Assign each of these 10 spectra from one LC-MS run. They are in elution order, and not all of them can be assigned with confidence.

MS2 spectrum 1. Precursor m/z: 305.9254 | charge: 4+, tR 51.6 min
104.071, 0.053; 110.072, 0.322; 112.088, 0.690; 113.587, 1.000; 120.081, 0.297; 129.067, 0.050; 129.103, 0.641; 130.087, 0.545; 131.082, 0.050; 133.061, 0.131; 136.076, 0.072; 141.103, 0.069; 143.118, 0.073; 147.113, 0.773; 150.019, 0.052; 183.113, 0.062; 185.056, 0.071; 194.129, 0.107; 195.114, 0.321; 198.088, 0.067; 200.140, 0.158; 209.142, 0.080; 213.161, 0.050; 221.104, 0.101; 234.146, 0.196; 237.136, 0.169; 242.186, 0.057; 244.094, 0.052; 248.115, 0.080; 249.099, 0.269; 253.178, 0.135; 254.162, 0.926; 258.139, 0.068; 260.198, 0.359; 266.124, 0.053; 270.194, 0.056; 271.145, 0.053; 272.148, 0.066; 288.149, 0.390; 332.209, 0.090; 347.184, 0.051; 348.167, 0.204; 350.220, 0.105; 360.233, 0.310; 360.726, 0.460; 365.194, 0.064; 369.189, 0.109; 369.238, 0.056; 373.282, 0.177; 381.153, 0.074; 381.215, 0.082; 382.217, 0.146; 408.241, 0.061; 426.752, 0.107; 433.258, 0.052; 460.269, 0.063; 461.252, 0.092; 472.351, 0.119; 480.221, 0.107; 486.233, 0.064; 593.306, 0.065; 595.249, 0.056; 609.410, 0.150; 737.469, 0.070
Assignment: RPDN[+0.9840]QHVILK (prob. 80%); RPDNQ[+0.9840]HVILK (prob. 15%)
The fragments leave the site open.
Assignments under the best match:
110.07	H immonium
112.09	R-NH3 immonium
129.10	y_1-H2O
130.09	y_1-NH3
147.11	y_1
237.14	b_2-NH3
242.19	y_2-H2O
254.16	b_2
260.20	y_2
350.22	int(HVI)
360.73	y_6-NH3^2+
365.19	int(QHV)
369.19	b_3
369.24	y_6^2+
373.28	y_3
381.15	int(N[+0.9840]QH)
426.75	y_7^2+
472.35	y_4
480.22	int(N[+0.9840]QHV)
595.25	b_5-NH3
609.41	y_5
737.47	y_6

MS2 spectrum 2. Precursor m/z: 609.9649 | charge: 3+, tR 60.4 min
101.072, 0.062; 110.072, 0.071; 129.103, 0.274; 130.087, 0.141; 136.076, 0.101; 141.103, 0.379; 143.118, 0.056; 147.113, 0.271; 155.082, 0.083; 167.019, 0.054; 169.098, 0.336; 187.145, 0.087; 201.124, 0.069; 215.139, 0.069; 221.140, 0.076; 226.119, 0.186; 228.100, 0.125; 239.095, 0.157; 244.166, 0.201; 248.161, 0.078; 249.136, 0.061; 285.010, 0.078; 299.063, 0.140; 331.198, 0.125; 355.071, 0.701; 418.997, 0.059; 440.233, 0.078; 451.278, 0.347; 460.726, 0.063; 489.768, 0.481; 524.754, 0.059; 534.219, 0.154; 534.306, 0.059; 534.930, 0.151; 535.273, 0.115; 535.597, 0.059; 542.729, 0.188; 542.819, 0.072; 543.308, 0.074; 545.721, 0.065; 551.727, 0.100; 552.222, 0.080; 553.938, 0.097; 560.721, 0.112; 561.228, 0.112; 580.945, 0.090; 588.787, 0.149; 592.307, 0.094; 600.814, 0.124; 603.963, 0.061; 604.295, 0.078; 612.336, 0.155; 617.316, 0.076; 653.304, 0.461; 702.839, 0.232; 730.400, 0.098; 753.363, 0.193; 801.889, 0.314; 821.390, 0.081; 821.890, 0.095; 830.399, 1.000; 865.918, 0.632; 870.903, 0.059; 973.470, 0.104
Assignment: PAGPTVEQQGEMARSGGR (prob. 99%)
Formula: C73H122N26O27S
Monoisotopic mass: 1826.8693 Da
Precursor error: +1.9 ppm
Share of listed intensity explained: 45%
Residues the ladder does not order: G10-R18
Assignments:
101.07	Q immonium
141.10	a_2
155.08	int(GP)
169.10	b_2
201.12	int(TV)
226.12	b_3
460.73	y_9^2+
524.75	y_10^2+
534.93	y_15^3+
553.94	y_16^3+
588.79	y_11^2+
603.96	p-H2O^3+
604.30	p-NH3^3+
653.30	y_12^2+
702.84	y_13^2+
753.36	y_14^2+
801.89	y_15^2+
821.39	y_16-H2O^2+
821.89	y_16-NH3^2+
830.40	y_16^2+
865.92	y_17^2+

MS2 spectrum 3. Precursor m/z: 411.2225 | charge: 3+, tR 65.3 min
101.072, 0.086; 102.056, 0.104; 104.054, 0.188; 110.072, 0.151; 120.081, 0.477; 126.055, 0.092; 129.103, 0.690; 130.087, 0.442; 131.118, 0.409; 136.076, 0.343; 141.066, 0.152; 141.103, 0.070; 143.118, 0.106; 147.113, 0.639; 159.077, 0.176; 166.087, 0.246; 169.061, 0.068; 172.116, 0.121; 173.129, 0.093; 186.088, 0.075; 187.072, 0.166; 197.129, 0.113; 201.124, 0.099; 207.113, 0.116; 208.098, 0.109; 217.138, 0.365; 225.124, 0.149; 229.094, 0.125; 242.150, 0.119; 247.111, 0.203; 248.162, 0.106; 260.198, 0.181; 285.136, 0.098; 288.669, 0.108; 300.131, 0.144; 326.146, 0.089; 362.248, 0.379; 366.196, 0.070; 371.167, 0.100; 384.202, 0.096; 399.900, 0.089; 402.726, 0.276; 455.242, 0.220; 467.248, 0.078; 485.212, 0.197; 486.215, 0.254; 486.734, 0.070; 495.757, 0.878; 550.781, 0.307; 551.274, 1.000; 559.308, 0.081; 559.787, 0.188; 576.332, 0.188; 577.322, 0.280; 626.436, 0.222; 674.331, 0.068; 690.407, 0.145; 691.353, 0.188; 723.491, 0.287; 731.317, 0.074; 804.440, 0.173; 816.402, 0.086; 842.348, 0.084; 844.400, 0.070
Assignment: LQGEIDRC[+57.0215]LK (prob. 99%)
Formula: C51H90N16O17S
Monoisotopic mass: 1230.6391 Da
Precursor error: +5.4 ppm
Share of listed intensity explained: 46%
Residues the ladder does not order: R7-C8
Assignments:
101.07	Q immonium
102.06	E immonium
129.10	y_1-H2O
130.09	y_1-NH3
147.11	y_1
225.12	b_2-NH3
242.15	b_2
260.20	y_2
288.67	y_4^2+
402.73	y_6^2+
467.25	y_7^2+
486.73	b_8^2+
495.76	y_8^2+
550.78	y_9-H2O^2+
551.27	y_9-NH3^2+
559.31	y_4-NH3
559.79	y_9^2+
576.33	y_4
674.33	y_5-NH3
691.35	y_5
804.44	y_6

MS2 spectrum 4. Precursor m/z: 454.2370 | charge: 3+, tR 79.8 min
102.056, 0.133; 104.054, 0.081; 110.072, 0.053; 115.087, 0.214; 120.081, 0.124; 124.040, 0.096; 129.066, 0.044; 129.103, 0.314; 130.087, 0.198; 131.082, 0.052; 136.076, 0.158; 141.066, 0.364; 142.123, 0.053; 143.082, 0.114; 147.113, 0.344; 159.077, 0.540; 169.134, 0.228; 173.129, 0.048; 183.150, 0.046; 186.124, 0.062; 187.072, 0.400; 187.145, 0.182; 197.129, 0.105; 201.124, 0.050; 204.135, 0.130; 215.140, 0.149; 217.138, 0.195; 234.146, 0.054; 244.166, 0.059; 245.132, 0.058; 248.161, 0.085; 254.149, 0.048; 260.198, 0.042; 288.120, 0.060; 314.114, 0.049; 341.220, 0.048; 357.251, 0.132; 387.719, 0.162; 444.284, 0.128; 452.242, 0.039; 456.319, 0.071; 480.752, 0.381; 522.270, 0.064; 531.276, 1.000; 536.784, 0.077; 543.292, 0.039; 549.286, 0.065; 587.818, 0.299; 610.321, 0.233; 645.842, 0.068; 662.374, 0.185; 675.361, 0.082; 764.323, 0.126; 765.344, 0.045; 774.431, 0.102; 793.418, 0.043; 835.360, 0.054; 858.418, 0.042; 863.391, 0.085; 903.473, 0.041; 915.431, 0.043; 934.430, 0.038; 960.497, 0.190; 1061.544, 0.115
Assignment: GEITGEVRMPSGK (prob. 50%); GELTGEVRMPSGK (prob. 50%)
These differ only by I and L, which have the same mass.
Assignments under the best match:
102.06	E immonium
104.05	M immonium
129.10	y_1-H2O
130.09	y_1-NH3
147.11	y_1
159.08	a_2
186.12	y_2-H2O
187.07	b_2
187.15	int(IT-CO)
197.13	int(IT-H2O)
204.14	y_2
215.14	int(IT)
288.12	int(TGE)
387.72	y_7^2+
452.24	y_8^2+
480.75	y_9^2+
522.27	y_10-H2O^2+
531.28	y_10^2+
587.82	y_11^2+
675.36	y_6
774.43	y_7
903.47	y_8
960.50	y_9
1061.54	y_10

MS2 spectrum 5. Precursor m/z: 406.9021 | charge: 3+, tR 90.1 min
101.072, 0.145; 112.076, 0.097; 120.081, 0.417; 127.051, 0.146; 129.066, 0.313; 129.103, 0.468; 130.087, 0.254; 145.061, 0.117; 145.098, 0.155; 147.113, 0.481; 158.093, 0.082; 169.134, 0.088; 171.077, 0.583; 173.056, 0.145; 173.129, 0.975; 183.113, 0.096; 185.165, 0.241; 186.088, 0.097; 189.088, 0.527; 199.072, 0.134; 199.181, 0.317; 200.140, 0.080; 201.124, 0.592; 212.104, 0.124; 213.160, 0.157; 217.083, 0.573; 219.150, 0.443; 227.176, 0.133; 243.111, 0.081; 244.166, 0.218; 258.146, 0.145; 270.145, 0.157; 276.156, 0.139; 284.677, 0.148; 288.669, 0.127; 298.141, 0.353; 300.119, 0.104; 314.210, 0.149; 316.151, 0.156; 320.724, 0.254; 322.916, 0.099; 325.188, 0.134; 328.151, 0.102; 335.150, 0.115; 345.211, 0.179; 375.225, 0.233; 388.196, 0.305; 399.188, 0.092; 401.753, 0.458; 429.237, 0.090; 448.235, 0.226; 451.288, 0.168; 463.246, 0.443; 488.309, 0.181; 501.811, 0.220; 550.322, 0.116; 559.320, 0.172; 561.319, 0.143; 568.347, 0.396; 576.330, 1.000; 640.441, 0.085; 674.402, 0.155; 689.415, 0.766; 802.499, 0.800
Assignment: TDTVLILC[+57.0215]RK (prob. 99%)
Formula: C52H95N15O16S
Monoisotopic mass: 1217.6802 Da
Precursor error: +3.5 ppm
Share of listed intensity explained: 47%
Residues the ladder does not order: C8-R9
Assignments:
129.10	y_1-H2O
130.09	y_1-NH3
147.11	y_1
189.09	a_2
199.07	b_2-H2O
217.08	b_2
288.67	y_4^2+
298.14	int(DTV-H2O)
300.12	b_3-H2O
314.21	int(TVL)
316.15	int(DTV)
345.21	y_5^2+
399.19	b_4-H2O
401.75	y_6^2+
429.24	int(DTVL)
451.29	y_7^2+
463.25	y_3
501.81	y_8^2+
550.32	y_9-H2O^2+
559.32	y_9^2+
576.33	y_4
689.42	y_5
802.50	y_6

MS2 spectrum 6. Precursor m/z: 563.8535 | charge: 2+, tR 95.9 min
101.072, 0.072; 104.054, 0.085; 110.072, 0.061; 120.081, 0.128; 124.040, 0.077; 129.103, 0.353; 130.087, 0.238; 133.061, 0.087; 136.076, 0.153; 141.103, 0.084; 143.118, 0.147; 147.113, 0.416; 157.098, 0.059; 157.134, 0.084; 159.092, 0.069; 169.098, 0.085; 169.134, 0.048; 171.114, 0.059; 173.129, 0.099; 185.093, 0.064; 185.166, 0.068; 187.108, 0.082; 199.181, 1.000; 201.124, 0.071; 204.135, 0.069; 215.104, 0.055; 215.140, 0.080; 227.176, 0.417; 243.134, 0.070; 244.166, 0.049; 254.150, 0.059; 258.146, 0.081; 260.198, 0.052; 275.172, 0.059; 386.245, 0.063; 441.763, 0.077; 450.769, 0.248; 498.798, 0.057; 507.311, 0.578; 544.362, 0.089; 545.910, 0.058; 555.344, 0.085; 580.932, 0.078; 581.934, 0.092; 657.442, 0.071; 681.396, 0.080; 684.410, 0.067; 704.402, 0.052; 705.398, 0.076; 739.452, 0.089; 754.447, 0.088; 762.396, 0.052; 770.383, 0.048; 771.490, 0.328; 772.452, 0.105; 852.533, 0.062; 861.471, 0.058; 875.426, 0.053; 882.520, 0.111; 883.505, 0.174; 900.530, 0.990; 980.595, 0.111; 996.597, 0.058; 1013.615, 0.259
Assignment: ILENLRLQK (prob. 99%)
Formula: C50H91N15O14
Monoisotopic mass: 1125.6870 Da
Precursor error: +4.8 ppm
Share of listed intensity explained: 69%
Residues the ladder does not order: none
Assignments:
101.07	Q immonium
129.10	y_1-H2O
130.09	y_1-NH3
147.11	y_1
199.18	a_2
215.14	int(LE-CO)
227.18	b_2
243.13	int(LE)
258.15	y_2-NH3
275.17	y_2
386.25	y_6^2+
441.76	y_7-H2O^2+
450.77	y_7^2+
498.80	y_8-NH3^2+
507.31	y_8^2+
544.36	y_4
555.34	p-NH3^2+
657.44	y_5
739.45	b_6
771.49	y_6
852.53	b_7
882.52	y_7-H2O
883.51	y_7-NH3
900.53	y_7
980.60	b_8
996.60	y_8-NH3
1013.62	y_8

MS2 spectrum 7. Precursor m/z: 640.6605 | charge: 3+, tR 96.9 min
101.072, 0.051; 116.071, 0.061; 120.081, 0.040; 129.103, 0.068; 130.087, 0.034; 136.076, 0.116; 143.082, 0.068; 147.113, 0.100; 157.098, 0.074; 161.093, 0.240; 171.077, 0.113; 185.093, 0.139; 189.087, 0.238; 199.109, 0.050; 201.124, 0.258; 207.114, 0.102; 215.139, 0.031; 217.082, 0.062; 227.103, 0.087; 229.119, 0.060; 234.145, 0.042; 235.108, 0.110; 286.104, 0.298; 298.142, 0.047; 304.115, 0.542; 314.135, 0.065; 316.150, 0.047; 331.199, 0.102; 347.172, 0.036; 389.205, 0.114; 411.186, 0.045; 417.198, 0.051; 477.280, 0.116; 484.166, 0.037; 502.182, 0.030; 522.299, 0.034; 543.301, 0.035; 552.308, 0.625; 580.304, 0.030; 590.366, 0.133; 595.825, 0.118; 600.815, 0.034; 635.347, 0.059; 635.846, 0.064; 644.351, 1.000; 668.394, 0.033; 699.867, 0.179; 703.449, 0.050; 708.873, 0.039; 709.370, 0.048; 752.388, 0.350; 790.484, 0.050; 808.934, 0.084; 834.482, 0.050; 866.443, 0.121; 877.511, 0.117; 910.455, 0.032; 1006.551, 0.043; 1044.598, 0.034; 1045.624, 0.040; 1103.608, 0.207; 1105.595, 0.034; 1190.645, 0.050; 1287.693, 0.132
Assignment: TSDISEPSPESSILSSRK (prob. 99%)
Formula: C79H134N22O33
Monoisotopic mass: 1918.9484 Da
Precursor error: +5.9 ppm
Share of listed intensity explained: 85%
Residues the ladder does not order: T1-S2, S15-R17
Assignments:
129.10	y_1-H2O
130.09	y_1-NH3
147.11	y_1
157.10	int(PS-CO)
161.09	a_2
171.08	b_2-H2O
185.09	int(PS)
189.09	b_2
199.11	int(EP-CO)
201.12	int(IS)
217.08	int(SE)
227.10	int(EP)
229.12	int(DI)
286.10	b_3-H2O
298.14	int(SDI-H2O)
304.12	b_3
314.14	int(SEP)
316.15	int(SDI)
389.21	a_4
411.19	int(EPSP)
417.20	b_4
477.28	y_4
543.30	y_10-H2O^2+
552.31	y_10^2+
590.37	y_5
595.83	y_11^2+
635.35	y_12-H2O^2+
635.85	y_12-H2O^2+ iso1
644.35	y_12^2+
699.87	y_13-H2O^2+
703.45	y_6
708.87	y_13^2+
709.37	y_13^2+ iso1
752.39	y_14^2+
790.48	y_7
808.93	y_15^2+
866.44	y_16^2+
877.51	y_8
1006.55	y_9
1103.61	y_10
1190.65	y_11
1287.69	y_12

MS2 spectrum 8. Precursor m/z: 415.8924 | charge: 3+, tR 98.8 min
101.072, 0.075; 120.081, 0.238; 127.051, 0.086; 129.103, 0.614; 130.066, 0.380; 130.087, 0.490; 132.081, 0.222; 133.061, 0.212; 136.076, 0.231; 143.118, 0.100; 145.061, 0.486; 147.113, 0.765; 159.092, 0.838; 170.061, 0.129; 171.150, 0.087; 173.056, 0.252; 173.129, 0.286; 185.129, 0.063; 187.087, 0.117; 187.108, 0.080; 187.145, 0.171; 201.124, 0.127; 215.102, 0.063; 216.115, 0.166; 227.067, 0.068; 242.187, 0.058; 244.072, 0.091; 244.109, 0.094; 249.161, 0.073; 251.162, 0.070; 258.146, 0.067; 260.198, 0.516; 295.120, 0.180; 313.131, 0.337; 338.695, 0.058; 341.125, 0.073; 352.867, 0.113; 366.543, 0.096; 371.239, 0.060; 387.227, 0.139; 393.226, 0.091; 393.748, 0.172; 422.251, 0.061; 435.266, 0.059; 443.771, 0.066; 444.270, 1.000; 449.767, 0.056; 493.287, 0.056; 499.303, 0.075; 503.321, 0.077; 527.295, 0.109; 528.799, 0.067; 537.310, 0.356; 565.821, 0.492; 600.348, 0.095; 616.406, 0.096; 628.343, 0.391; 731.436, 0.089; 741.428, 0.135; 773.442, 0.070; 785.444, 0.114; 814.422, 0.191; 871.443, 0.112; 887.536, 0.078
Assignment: N[+0.9840]GWTLRQEIK (prob. 99%)
Formula: C55H88N16O17
Monoisotopic mass: 1244.6513 Da
Precursor error: +3.2 ppm
Share of listed intensity explained: 55%
Residues the ladder does not order: L5-E8
Assignments:
101.07	Q immonium
129.10	y_1-H2O
130.09	y_1-NH3
145.06	a_2
147.11	y_1
159.09	W immonium
173.06	b_2
216.12	int(GW-CO)
242.19	y_2-H2O
244.11	int(GW)
260.20	y_2
341.13	b_3-H2O
371.24	int(TLR)
393.75	y_6^2+
435.27	y_7-H2O^2+
444.27	y_7^2+
499.30	int(TLRQ)
527.30	int(LRQE)
528.80	y_8-NH3^2+
537.31	y_8^2+
565.82	y_9^2+
887.54	y_7

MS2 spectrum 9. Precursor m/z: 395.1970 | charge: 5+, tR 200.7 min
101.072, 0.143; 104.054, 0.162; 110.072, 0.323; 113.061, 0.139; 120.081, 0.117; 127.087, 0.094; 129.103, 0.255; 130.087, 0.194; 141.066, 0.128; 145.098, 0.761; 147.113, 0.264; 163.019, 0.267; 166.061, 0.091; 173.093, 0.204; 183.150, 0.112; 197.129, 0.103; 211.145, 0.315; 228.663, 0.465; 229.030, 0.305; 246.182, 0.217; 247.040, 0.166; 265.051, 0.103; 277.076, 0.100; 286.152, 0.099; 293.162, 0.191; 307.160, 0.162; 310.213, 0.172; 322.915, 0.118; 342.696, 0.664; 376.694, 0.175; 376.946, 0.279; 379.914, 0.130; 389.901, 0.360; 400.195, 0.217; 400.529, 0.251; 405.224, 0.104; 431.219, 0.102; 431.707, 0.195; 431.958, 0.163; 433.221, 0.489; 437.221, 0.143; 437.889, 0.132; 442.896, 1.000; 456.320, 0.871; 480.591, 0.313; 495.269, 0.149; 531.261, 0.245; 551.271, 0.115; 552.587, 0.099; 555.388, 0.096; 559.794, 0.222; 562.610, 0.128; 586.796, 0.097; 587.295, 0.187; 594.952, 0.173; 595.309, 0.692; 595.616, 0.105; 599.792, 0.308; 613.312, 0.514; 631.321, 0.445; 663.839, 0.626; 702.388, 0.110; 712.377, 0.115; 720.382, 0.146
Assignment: TANDMIHAENMRLGRDK (prob. 99%)
Formula: C79H134N28O27S2
Monoisotopic mass: 1970.9415 Da
Precursor error: +3.6 ppm
Share of listed intensity explained: 35%
Residues the ladder does not order: T1-A2, D4-M5, N10-D16
Assignments:
104.05	M immonium
110.07	H immonium
129.10	y_1-H2O
130.09	y_1-NH3
145.10	a_2
147.11	y_1
173.09	b_2
442.90	y_11^3+
480.59	y_12^3+
495.27	y_8^2+
559.79	y_9^2+
562.61	y_14^3+
586.80	y_10-NH3^2+
595.31	y_10^2+
663.84	y_11^2+
720.38	y_12^2+

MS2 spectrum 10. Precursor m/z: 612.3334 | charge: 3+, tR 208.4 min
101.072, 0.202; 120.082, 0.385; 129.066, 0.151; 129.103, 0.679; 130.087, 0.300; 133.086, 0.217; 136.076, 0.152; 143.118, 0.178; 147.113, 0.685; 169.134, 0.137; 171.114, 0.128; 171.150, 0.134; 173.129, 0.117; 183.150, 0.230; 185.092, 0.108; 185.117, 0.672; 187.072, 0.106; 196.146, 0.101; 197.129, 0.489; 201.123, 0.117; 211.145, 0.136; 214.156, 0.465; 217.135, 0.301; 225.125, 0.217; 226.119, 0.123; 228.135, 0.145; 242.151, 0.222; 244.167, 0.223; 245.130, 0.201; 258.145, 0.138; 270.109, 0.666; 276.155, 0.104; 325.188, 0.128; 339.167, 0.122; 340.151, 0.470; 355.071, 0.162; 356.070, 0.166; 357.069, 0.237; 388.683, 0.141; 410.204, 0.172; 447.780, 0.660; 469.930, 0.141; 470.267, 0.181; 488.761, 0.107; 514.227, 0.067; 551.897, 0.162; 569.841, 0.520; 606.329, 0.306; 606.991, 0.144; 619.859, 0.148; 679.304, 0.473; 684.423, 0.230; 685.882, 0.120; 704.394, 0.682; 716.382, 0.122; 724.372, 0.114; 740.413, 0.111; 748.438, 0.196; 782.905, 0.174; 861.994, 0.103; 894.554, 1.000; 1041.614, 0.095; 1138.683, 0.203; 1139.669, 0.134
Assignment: QIDAPGDPFPLNPRGIK (prob. 90%)
Formula: C83H131N23O24
Monoisotopic mass: 1833.9737 Da
Precursor error: +2.5 ppm
Share of listed intensity explained: 65%
Residues the ladder does not order: Q1-I2, D3-A4, P5-D7, P10-L11, N12-I16
Assignments:
101.07	a_1
120.08	F immonium
129.10	y_1-H2O
130.09	y_1-NH3
143.12	int(GI-CO)
147.11	y_1
171.11	int(GI)
183.15	int(PL-CO)
187.07	int(DA)
211.15	int(PL)
214.16	a_2
217.14	int(PF-CO)
225.13	b_2-NH3
226.12	int(APG)
228.14	int(LN)
242.15	b_2
245.13	int(PF)
270.11	int(PGD)
325.19	int(PLN)
339.17	b_3-H2O
340.15	b_3-NH3
410.20	b_4-H2O
447.78	y_8^2+
569.84	y_10^2+
606.33	p-H2O^3+
679.30	b_7-H2O
684.42	y_6
704.39	y_13^2+
894.55	y_8
1041.61	y_9
1138.68	y_10

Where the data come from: Species of origin: Homo sapiens. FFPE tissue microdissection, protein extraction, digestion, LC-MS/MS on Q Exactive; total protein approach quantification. Conditions of this sample: material: colorectal tissue, microdissected cells (FFPE); clinical group: normal mucosa. The digestion used trypsin. The data were collected using HCD fragmentation.